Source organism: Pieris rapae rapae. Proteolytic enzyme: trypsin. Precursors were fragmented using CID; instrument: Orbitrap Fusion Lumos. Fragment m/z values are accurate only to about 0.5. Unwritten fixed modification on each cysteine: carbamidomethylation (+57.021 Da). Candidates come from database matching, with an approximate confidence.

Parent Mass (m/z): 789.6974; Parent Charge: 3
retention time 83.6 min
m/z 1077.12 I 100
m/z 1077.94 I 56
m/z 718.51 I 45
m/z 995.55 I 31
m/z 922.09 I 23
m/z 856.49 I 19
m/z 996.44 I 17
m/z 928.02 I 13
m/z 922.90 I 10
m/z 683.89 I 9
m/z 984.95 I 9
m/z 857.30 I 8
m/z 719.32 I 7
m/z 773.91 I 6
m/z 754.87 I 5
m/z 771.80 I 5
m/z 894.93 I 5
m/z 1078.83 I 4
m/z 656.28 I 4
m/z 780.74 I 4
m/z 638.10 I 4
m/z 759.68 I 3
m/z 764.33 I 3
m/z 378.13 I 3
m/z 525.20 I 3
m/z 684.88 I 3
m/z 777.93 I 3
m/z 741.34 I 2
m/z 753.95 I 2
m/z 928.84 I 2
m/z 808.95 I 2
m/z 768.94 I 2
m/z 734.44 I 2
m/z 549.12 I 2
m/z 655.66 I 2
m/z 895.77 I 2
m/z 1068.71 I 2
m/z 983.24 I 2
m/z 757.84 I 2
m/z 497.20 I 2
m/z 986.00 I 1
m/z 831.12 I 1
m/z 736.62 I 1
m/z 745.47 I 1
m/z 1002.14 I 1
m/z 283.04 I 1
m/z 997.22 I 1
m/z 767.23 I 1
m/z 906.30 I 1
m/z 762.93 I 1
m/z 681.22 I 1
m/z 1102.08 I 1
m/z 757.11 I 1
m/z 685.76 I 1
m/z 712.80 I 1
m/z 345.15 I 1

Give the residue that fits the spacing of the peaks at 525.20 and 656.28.
A gap of 131.08 fits methionine (M), residue mass 131.04.

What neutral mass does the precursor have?
The expression (m/z − 1.00728) × 3 evaluates to 2366.070 Da.

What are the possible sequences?
TIYFMDDDGPDNHIADIISSK [99%]

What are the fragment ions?
1077.12 -> y19^2+, 718.51 -> y19^3+, 995.55 -> y18^2+, 922.09 -> y17^2+, 856.49 -> y16^2+, 683.89 -> y13^2+ or b12-18^2+, 656.28 -> b5, 378.13 -> b3, 525.20 -> b4, 741.34 -> y14^2+, 808.95 -> b14-18^2+

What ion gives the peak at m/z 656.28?
That's b5 at m/z 656.28, in other words the first 5 residues (TIYFM), charge 1+.

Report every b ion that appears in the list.
b3, b4 and b5.

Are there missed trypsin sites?
No missed cleavages.